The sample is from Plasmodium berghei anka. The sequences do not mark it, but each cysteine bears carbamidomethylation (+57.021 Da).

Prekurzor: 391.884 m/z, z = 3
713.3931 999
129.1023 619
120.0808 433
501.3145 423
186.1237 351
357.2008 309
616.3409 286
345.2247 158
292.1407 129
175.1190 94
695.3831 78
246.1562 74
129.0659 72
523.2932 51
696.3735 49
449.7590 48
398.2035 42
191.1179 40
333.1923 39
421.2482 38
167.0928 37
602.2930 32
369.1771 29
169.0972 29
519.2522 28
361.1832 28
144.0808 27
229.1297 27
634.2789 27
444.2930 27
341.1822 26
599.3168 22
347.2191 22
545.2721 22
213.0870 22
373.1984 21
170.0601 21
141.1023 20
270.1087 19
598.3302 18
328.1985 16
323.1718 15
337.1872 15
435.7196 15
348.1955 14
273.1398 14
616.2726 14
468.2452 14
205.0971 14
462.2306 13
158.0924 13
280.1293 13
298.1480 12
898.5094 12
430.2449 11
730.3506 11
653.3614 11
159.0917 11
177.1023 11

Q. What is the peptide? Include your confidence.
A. GAFGKPN(+0.98)GVVAR
Certainty: 0.99
Alternative assignments: -

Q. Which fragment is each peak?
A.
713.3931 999 y_7
129.1023 619 ?
120.0808 433 F immonium
501.3145 423 y_5
186.1237 351 GK internal
357.2008 309 y_7++
616.3409 286 y_6
345.2247 158 y_3
292.1407 129 ?
175.1190 94 y_1
695.3831 78 ?
246.1562 74 y_2
129.0659 72 b_2
523.2932 51 y_10++
696.3735 49 y_7-NH3
449.7590 48 y_9++
398.2035 42 GKPN(+0.98) internal
191.1179 40 ?
333.1923 39 FGK internal
421.2482 38 y_8++
167.0928 37 ?
602.2930 32 ?
369.1771 29 PN(+0.98)GV internal
169.0972 29 ?
519.2522 28 ?
361.1832 28 ?
144.0808 27 ?
229.1297 27 y_2-NH3
634.2789 27 ?
444.2930 27 y_4
341.1822 26 KPN(+0.98) internal
599.3168 22 y_6-NH3
347.2191 22 ?
545.2721 22 ?
213.0870 22 PN(+0.98) internal
373.1984 21 ?
170.0601 21 ?
141.1023 20 ?
270.1087 19 PN(+0.98)G internal
598.3302 18 ?
328.1985 16 y_3-NH3
323.1718 15 ?
337.1872 15 ?
435.7196 15 ?
348.1955 14 ?
273.1398 14 ?
616.2726 14 ?
468.2452 14 PN(+0.98)GVV internal
205.0971 14 FG internal
462.2306 13 ?
158.0924 13 y_1-NH3
280.1293 13 ?
298.1480 12 ?
898.5094 12 y_9
430.2449 11 FGKP internal
730.3506 11 b_8
653.3614 11 ?
159.0917 11 ?
177.1023 11 FG-CO internal

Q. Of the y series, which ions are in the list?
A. y1, y2, y3, y4, y5, y6, y7, y8, y9 and y10.

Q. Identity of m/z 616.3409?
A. Peak at m/z 616.3409, assigned y_6: the last 6 residues (NGVVAR), charge 1+.

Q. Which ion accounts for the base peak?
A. The ion y_7 accounts for m/z 713.3931: the last 7 residues (PNGVVAR), charge 1+.

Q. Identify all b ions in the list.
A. b2 and b8.